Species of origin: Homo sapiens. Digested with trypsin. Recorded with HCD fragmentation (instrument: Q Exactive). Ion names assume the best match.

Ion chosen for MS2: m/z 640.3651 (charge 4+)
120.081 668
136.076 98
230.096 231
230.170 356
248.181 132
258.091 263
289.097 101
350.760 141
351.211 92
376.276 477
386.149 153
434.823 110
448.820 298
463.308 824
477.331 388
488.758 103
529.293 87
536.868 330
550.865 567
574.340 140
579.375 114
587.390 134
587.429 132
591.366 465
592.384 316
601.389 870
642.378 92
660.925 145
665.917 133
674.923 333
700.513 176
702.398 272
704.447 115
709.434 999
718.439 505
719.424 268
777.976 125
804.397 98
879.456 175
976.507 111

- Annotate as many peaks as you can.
  120.081 = immonium F | 230.096 = internal-PC(+57.02)-CO | 230.170 = intact tag | 258.091 = internal-PC(+57.02) | 289.097 = internal-C(+57.02)Q | 350.760 = b2(2+) | 351.211 = y4-H2O(2+) | 376.276 = y1 | 386.149 = internal-PC(+57.02)Q | 448.820 = b4(2+) | 463.308 = y2 | 477.331 = b5(2+) | 488.758 = y6(2+) | 550.865 = b6(2+) | 574.340 = y3-NH3 | 587.429 = b1 | 591.366 = y3 | 592.384 = b7-H2O(2+) | 601.389 = b7(2+) | 665.917 = b8-H2O(2+) | 674.923 = b8(2+) | 700.513 = b2 | 702.398 = y4-NH3 | 709.434 = b9-H2O(2+) | 718.439 = b9(2+) | 719.424 = y4 | 879.456 = y5 | 976.507 = y6

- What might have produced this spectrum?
  (+229.16)-K(+229.16)LPVGFTFSFPC(+57.02)QQSK(+229.16)
Assignment confidence: 0.99

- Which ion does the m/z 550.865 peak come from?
  You are looking at b6(2+) at m/z 550.865, which corresponds to the first 6 residues (KLPVGF), charge 2+.

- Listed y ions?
  y1, y2, y3, y4, y5 and y6.

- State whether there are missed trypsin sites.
  Missed sites: 1, after K1.

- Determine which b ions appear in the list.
  b1, b2, b4, b5, b6, b7, b8 and b9.